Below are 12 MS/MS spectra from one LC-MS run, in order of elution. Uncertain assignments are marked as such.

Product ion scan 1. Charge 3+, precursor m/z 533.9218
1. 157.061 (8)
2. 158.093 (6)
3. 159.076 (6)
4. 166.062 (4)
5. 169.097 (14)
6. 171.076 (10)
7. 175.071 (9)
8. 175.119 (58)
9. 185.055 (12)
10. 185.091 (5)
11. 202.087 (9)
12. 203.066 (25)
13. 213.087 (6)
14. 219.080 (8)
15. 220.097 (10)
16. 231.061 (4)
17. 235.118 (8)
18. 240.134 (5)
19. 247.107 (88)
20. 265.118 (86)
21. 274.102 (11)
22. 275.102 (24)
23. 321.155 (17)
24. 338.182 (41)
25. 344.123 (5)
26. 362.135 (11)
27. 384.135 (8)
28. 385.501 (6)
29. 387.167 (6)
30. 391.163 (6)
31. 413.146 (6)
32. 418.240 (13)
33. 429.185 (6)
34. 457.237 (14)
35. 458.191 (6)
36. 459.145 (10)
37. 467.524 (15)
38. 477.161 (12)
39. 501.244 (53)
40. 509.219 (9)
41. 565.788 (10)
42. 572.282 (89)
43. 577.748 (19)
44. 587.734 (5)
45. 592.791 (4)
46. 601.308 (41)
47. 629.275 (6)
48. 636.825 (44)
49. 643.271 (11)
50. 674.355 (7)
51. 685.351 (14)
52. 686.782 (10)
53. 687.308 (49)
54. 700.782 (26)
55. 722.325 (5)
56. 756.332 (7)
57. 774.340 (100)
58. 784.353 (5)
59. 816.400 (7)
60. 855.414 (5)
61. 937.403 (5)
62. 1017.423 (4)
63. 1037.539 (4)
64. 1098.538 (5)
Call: DDPAAASRPWDKDR 99%
From protein: 3-oxoacyl-[acyl-carrier-protein] synthase 2 (fabF, Q1LKM3) | Taxon: Cupriavidus metallidurans | Measured neutral mass: 1598.744 Da
Fragment annotation: 175.119 [y1], 636.825 [y11++], 601.308 [y10++], 203.066 [a2], 457.237 [y12+++], 685.351 [y12++], 418.240 [y3], 565.788 [y9++], 816.400 [y6], 158.093 [y1-NH3], 784.353 [b8], 240.134 [int PAA], 592.791 [y10-NH3++], 231.061 [b2]

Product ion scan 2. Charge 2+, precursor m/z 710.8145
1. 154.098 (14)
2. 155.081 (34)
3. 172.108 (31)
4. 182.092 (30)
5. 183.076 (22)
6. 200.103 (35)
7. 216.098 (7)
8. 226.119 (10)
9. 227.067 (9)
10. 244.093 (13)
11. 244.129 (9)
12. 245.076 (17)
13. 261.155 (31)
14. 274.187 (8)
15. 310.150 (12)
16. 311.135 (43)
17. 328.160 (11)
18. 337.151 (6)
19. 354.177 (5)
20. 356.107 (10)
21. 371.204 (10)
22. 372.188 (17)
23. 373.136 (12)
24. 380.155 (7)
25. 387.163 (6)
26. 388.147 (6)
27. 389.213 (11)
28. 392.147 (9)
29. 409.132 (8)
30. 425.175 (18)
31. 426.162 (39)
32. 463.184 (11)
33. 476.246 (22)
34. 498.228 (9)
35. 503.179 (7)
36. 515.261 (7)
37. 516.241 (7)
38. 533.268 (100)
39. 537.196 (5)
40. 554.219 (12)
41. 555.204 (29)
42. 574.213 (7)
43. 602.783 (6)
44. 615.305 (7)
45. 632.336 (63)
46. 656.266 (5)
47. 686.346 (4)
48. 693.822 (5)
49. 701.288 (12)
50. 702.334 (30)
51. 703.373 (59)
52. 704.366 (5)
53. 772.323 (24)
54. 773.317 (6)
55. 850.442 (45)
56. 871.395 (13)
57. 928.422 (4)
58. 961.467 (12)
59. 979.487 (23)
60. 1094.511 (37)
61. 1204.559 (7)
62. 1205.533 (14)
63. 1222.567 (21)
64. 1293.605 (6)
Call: GDGETGEDVTAN[Deamidated]VR 25%
Measured neutral mass: 1419.614 Da
Fragment annotation: 372.188 [y3-NH3], 961.467 [y9], 389.213 [y3], 371.204 [y3-H2O], 274.187 [y2]

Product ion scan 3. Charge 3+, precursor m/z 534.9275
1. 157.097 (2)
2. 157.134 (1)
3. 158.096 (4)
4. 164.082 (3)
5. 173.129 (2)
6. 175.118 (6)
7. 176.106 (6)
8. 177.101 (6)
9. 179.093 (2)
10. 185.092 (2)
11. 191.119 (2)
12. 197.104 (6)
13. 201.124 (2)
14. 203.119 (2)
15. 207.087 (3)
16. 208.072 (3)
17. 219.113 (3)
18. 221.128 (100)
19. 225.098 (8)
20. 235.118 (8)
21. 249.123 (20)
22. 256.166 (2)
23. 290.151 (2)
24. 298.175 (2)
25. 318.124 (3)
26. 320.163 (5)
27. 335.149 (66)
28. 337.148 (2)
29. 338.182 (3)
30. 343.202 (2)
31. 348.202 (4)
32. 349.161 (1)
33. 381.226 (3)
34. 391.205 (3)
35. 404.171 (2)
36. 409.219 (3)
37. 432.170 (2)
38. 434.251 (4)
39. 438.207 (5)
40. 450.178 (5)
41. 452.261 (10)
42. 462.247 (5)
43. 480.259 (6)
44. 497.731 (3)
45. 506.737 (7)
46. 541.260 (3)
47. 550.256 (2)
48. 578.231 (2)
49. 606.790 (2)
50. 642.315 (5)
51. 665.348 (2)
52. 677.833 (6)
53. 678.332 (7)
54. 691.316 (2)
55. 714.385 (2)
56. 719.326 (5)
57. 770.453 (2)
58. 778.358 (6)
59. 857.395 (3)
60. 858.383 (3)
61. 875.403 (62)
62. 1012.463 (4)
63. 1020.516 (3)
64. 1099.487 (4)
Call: TFAALSHPSLQN[Deamidated]C[Carbamidomethyl]R 99%
From protein: dihydroneopterin aldolase (folB, Q1LS07) | Taxon: Cupriavidus metallidurans | Measured neutral mass: 1601.761 Da
Fragment annotation: 221.128 [a2], 335.149 [y2], 875.403 [y7], 249.123 [b2], 225.098 [int SH], 235.118 [int HP], 678.332 [y12++ 13C], 506.737 [y8++], 778.358 [y6], 677.833 [y12++], 175.118 [y1], 197.104 [int SH-CO], 450.178 [y3], 320.163 [b3], 438.207 [y7++], 642.315 [y11++], 1012.463 [y8], 1099.487 [y9], 338.182 [int LSH], 219.113 [int FA], 541.260 [int PSLQN[Deamidated]], 391.205 [b4], 857.395 [y7-H2O], 858.383 [y7-NH3], 318.124 [y2-NH3], 497.731 [y8-H2O++], 409.219 [int ALSH], 207.087 [int SH-H2O], 691.316 [y5], 201.124 [int LS], 173.129 [int LS-CO], 578.231 [y4], 550.256 [y9++], 191.119 [int FA-CO], 185.092 [int PS], 290.151 [int FAA], 256.166 [int AAL], 432.170 [y3-H2O], 298.175 [int PSL], 606.790 [y10++], 157.097 [int PS-CO]

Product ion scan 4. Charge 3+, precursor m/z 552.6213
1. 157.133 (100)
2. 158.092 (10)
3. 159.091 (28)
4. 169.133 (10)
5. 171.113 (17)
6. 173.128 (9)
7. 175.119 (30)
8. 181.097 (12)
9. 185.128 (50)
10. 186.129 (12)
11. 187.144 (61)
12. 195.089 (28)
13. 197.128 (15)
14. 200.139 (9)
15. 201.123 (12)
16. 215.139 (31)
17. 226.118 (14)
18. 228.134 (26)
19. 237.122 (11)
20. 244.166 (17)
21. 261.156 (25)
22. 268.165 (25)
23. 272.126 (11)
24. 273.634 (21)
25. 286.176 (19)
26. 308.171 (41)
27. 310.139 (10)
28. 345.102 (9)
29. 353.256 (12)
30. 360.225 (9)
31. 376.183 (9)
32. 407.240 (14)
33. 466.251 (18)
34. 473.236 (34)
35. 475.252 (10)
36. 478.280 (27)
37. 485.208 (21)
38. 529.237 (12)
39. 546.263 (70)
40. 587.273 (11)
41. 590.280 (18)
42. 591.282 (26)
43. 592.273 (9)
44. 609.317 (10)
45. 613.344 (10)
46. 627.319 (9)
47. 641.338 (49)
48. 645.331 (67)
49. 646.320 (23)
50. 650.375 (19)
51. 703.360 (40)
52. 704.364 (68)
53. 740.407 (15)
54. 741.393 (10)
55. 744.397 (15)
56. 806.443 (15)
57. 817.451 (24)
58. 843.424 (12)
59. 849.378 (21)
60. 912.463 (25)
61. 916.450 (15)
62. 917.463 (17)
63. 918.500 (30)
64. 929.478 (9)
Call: GHLVAYVGDVVGT[Dehydrated]GSSR 40%; else GHLVAYVGDVVGTGSS[Dehydrated]R 25%; else GHLVAYVGDVVGTGS[Dehydrated]SR 25%
These differ only in where the modification sits.
From protein: Aconitate hydratase B (acnB, Q1LCH1) | Taxon: Cupriavidus metallidurans | Measured neutral mass: 1654.842 Da
Fragment annotation for the first candidate: 546.263 [y6], 645.331 [y7], 641.338 [b6], 308.171 [b3], 175.119 [y1], 195.089 [b2], 478.280 [b5], 912.463 [b9], 273.634 [y6++], 916.450 [y10], 740.407 [b7], 744.397 [y8], 407.240 [b4], 529.237 [y6-NH3], 272.126 [int VGD], 613.344 [a6], 158.092 [y1-NH3], 627.319 [y7-H2O]

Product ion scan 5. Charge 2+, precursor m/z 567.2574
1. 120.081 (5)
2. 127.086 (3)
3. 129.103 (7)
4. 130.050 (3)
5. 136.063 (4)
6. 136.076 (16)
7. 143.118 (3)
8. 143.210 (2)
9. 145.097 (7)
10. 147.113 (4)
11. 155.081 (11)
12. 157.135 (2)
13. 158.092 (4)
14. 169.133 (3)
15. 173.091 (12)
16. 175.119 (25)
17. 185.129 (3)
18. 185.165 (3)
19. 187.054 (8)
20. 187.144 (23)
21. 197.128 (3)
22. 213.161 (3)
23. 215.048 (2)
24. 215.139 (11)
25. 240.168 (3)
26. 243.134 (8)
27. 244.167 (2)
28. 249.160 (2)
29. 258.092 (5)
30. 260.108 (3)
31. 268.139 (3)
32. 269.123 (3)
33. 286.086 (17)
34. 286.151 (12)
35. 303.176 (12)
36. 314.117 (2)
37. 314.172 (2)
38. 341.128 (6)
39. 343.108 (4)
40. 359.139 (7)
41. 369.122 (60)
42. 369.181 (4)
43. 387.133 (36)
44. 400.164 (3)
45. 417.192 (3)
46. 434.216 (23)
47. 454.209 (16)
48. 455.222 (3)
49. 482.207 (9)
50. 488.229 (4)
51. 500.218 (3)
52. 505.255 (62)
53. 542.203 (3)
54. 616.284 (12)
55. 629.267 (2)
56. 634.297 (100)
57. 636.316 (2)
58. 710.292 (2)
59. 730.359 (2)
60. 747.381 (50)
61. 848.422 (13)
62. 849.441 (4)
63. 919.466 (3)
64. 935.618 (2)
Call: C[Pyro-carbamidomethyl]AATLEAMQR 75%
Measured neutral mass: 1132.500 Da
Fragment annotation: 634.297 [y5], 505.255 [y4], 369.122 [b4-H2O], 747.381 [y6], 387.133 [b4], 175.119 [y1], 187.144 [int TL-CO], 434.216 [y3], 286.086 [b3], 848.422 [y7], 303.176 [y2], 173.091 [int AT], 616.284 [y5-H2O], 286.151 [y2-NH3], 155.081 [int AT-H2O], 215.139 [int TL], 482.207 [b5-H2O], 187.054 [a2], 243.134 [int LE], 359.139 [a4], 145.097 [int AT-CO], 258.092 [a3], 488.229 [y4-NH3], 158.092 [y1-NH3], 417.192 [y3-NH3], 500.218 [b5], 197.128 [int TL-H2O], 919.466 [y8], 260.108 [int MQ], 215.048 [b2], 314.172 [int LEA], 730.359 [y6-NH3]

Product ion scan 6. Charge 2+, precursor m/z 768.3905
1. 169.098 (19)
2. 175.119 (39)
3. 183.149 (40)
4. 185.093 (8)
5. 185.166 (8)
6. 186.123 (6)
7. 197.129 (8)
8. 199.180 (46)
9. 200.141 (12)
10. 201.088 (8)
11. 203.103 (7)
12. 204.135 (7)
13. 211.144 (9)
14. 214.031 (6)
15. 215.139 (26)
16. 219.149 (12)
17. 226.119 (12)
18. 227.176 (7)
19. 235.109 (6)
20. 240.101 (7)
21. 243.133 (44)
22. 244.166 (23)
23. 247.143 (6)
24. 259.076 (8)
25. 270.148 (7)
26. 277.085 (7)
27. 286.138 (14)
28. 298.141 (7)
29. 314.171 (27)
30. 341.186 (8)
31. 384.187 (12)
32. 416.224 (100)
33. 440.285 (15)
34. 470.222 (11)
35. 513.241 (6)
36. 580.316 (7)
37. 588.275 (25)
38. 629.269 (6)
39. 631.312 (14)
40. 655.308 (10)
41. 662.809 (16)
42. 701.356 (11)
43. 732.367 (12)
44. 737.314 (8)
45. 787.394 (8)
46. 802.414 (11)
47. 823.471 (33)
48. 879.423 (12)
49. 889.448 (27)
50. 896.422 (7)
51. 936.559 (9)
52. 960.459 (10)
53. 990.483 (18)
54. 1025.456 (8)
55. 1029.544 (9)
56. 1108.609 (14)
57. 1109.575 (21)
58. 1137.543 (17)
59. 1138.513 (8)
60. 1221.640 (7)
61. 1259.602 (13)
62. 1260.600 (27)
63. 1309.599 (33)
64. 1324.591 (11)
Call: LIGDFTSTIGDPSGR 99%
From protein: Tyrosine--tRNA ligase (tyrS, Q1LRC3) | Taxon: Cupriavidus metallidurans | Measured neutral mass: 1534.766 Da
Fragment annotation: 416.224 [y4], 199.180 [a2], 175.119 [y1], 1309.599 [y13], 889.448 [y9], 588.275 [y6], 990.483 [y10], 1137.543 [y11], 286.138 [int IGD], 701.356 [y7], 802.414 [y8], 655.308 [y13++], 227.176 [b2], 513.241 [y5-H2O]

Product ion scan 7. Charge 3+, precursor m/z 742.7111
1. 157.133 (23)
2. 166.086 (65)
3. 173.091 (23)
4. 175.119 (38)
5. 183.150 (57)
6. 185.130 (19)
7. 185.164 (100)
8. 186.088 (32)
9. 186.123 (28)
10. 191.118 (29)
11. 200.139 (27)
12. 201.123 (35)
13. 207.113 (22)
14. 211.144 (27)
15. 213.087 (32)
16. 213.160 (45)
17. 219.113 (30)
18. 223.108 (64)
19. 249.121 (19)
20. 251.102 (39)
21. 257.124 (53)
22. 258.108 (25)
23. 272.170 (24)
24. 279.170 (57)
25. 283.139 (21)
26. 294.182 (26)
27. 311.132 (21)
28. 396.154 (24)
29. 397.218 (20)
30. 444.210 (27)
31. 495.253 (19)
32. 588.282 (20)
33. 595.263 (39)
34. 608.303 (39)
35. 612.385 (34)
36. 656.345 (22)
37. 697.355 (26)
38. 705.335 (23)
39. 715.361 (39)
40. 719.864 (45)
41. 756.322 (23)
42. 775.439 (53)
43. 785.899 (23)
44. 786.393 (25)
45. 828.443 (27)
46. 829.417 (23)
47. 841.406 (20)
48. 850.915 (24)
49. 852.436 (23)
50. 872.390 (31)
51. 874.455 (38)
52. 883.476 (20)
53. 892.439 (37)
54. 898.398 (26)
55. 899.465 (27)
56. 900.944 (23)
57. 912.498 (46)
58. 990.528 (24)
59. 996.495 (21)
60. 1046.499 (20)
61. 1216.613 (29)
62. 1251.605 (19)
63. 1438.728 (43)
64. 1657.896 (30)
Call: AEKDASLIAKPTSEEETFLF 90%
From protein: Adenosylhomocysteinase (ahcY, Q1LS20) | Taxon: Cupriavidus metallidurans | Measured neutral mass: 2225.111 Da
Fragment annotation: 166.086 [y1], 279.170 [y2], 715.361 [b7], 892.439 [b17-NH3++], 828.443 [b8], 444.210 [b4], 697.355 [b7-H2O], 900.944 [b17++], 173.091 [a2], 785.899 [b15++], 249.121 [b5-H2O++]

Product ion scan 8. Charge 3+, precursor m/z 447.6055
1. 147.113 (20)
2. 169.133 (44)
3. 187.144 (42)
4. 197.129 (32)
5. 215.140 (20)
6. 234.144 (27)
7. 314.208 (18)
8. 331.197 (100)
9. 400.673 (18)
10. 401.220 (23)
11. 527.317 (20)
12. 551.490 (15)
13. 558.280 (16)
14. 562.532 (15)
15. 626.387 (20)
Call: TIVPVFGVPVPSK picked at isotope +1 99%
From protein: N5-carboxyaminoimidazole ribonucleotide mutase (purE, Q1LR35) | Taxon: Cupriavidus metallidurans | Measured neutral mass: 1339.795 Da (M+1 peak)
Fragment annotation: 331.197 [y3], 187.144 [a2], 197.129 [b2-H2O], 234.144 [y2], 401.220 [int PVFG], 215.140 [b2], 626.387 [y6], 147.113 [y1], 527.317 [y5], 314.208 [b3]

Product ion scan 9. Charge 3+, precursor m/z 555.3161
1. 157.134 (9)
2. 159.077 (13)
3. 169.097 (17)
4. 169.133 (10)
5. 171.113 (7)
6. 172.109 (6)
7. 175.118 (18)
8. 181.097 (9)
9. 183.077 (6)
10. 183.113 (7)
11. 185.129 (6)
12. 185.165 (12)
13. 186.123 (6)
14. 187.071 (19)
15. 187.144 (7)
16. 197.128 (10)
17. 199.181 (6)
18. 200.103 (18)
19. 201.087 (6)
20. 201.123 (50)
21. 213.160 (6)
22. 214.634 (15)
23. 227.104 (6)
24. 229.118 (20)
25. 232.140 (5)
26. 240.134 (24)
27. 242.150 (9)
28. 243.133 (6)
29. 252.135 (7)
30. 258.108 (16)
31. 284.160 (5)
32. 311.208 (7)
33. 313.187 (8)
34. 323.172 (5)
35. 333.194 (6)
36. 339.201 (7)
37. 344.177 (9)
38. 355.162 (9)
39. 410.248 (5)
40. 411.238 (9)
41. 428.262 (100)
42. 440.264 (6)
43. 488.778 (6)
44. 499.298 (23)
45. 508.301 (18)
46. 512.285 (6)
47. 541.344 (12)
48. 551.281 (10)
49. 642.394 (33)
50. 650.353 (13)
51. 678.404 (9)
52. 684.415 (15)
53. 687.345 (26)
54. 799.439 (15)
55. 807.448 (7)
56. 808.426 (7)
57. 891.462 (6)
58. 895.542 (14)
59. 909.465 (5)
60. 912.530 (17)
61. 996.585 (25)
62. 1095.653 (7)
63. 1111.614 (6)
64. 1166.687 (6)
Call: DLTPAAVTGT[Dehydrated]LTIPVGR 80%; else DLTPAAVT[Dehydrated]GTLTIPVGR 10%
These differ only in where the modification sits.
From protein: Aspartate-semialdehyde dehydrogenase (asd, Q1LKH8) | Taxon: Cupriavidus metallidurans | Measured neutral mass: 1662.926 Da
Fragment annotation for the first candidate: 428.262 [y4], 201.123 [a2], 642.394 [y6], 996.585 [y10], 240.134 [int PAA], 229.118 [b2], 175.118 [y1], 169.097 [int PA], 214.634 [y4++], 895.542 [y9], 159.077 [int TG], 650.353 [b7-H2O], 541.344 [y5], 551.281 [b6-H2O], 197.128 [int T[Dehydrated]L], 169.133 [int T[Dehydrated]L-CO], 242.150 [int AAV], 411.238 [y4-NH3], 313.187 [y6-NH3++], 1095.653 [y11], 808.426 [b9-H2O], 171.113 [int AV], 339.201 [int PAAV], 891.462 [b10-H2O], 1166.687 [y12], 909.465 [b10], 410.248 [y4-H2O], 232.140 [y2]

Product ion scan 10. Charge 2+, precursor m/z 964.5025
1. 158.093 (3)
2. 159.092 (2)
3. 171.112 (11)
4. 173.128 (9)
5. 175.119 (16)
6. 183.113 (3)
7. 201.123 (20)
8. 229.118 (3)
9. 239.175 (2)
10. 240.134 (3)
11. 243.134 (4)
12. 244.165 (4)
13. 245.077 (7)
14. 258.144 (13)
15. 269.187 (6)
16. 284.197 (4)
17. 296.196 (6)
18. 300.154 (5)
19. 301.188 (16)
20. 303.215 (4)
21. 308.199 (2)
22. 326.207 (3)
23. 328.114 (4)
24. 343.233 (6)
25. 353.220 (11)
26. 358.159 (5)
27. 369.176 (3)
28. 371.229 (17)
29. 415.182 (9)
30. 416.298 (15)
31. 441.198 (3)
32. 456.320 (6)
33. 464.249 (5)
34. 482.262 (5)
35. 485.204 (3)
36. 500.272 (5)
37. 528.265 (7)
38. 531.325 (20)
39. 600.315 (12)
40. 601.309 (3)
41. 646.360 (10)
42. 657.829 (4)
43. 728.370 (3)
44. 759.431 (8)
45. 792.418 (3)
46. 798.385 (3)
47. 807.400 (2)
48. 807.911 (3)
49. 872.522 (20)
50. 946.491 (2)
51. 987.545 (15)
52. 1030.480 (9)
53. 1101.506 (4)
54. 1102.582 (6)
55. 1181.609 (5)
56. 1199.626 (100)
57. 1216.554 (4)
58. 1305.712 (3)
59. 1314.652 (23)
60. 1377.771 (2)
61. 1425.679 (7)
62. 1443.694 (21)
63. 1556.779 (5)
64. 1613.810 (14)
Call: LSIGLEDPDDLIDDLKR picked at isotope +1 99%
From protein: O-Acetylhomoserine sulfhydrylase (metY, Q1LPA6) | Taxon: Cupriavidus metallidurans | Measured neutral mass: 1926.990 Da (M+1 peak)
Fragment annotation: 1199.626 [y10], 1314.652 [y11], 1443.694 [y12], 872.522 [y7], 531.325 [y4], 201.123 [b2], 371.229 [b4], 175.119 [y1], 416.298 [y3], 987.545 [y8], 1613.810 [y14], 258.144 [int SIG], 600.315 [y10++], 353.220 [b4-H2O], 171.112 [int IG], 415.182 [int GLED], 173.128 [a2], 759.431 [y6], 245.077 [int ED], 1425.679 [y12-H2O], 343.233 [a4], 296.196 [b3-H2O], 1102.582 [y9], 1556.779 [y13], 358.159 [int LED], 300.154 [int GLE], 1181.609 [y10-H2O], 243.134 [int LE], 303.215 [y2], 328.114 [int DPD], 657.829 [y11++], 284.197 [int IGL], 240.134 [int SIG-H2O], 158.093 [y1-NH3], 229.118 [int DL], 441.198 [int PDDL], 183.113 [b2-H2O], 807.400 [y14++]

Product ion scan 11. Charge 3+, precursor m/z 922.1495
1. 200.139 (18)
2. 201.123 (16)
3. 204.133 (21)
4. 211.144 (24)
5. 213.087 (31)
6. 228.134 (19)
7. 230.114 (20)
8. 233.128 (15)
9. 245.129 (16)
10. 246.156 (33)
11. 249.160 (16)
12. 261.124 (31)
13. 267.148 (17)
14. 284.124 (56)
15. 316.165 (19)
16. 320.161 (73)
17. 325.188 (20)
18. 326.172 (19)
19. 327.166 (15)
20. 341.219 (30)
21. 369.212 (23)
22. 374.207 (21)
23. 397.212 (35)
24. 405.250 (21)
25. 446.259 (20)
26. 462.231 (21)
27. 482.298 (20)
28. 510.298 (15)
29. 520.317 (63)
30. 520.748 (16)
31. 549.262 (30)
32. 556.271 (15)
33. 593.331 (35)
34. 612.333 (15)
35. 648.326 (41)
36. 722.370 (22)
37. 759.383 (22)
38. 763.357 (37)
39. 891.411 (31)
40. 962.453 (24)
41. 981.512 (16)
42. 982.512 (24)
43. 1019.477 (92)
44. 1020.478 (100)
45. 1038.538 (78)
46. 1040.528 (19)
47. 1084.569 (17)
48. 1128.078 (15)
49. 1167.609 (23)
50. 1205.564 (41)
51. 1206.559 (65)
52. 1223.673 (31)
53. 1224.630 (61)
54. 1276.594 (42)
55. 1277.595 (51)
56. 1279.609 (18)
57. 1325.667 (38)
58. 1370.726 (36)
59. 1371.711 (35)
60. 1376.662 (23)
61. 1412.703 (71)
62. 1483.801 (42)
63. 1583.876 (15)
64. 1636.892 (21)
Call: LPDAISDEQAAAVIFK[Carbamidomethyl]GMTAQYLVR 40%
Measured neutral mass: 2763.427 Da
Fragment annotation: 1038.538 [y9], 1483.801 [y12], 1370.726 [y11], 397.212 [b4], 1223.673 [y10], 211.144 [b2], 369.212 [a4], 1636.892 [y14-NH3], 482.298 [a5], 326.172 [b3], 1084.569 [y19++], 981.512 [y8], 612.333 [y10++], 510.298 [b5], 1128.078 [y20++]

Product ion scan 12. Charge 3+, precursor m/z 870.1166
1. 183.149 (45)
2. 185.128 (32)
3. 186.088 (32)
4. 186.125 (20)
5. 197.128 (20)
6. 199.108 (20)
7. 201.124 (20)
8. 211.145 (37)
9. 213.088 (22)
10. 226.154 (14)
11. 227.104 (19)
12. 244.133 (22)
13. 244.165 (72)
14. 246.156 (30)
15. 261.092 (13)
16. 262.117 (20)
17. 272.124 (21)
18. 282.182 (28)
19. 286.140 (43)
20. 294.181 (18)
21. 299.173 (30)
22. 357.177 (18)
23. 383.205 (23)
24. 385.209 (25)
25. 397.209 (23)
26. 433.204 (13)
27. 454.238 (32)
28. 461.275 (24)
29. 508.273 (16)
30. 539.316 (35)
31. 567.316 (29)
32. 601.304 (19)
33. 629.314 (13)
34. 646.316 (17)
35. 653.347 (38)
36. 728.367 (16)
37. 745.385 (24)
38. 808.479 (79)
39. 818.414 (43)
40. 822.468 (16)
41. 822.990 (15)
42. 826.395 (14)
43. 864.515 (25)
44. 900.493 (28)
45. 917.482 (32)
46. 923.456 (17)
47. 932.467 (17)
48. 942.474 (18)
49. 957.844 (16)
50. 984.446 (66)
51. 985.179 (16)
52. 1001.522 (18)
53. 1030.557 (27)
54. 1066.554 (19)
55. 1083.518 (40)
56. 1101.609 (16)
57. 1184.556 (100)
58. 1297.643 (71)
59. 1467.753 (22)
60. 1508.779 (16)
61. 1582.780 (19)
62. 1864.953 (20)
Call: VGLDFNVPIAN[Deamidated]GILTVDTDAQAHAR 90%
From protein: 6,7-dimethyl-8-ribityllumazine synthase (ribH, Q1LJV9) | Taxon: Cupriavidus metallidurans | Measured neutral mass: 2607.328 Da
Fragment annotation: 1184.556 [y11], 1297.643 [y12], 984.446 [y9], 818.414 [y16-H2O++], 286.140 [int GLD], 1083.518 [y10], 653.347 [y6], 246.156 [y2], 567.316 [int PIAN[Deamidated]GI], 282.182 [int PIA], 385.209 [b4], 745.385 [b7], 397.209 [int PIAN[Deamidated]], 1467.753 [y14], 1582.780 [y15], 357.177 [int IAN[Deamidated]G], 646.316 [b6], 932.467 [y18++], 1508.779 [b15-NH3], 728.367 [b7-NH3], 433.204 [int GLDF]

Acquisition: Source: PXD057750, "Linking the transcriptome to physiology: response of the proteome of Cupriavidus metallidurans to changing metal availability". Sample: Cupriavidus metallidurans CH34. The sample: medium: Tris-buffered mineral salt medium with sodium gluconate. Proteolysis was carried out with trypsin. Fragmentation by HCD; spectra measured on Orbitrap Exploris 480.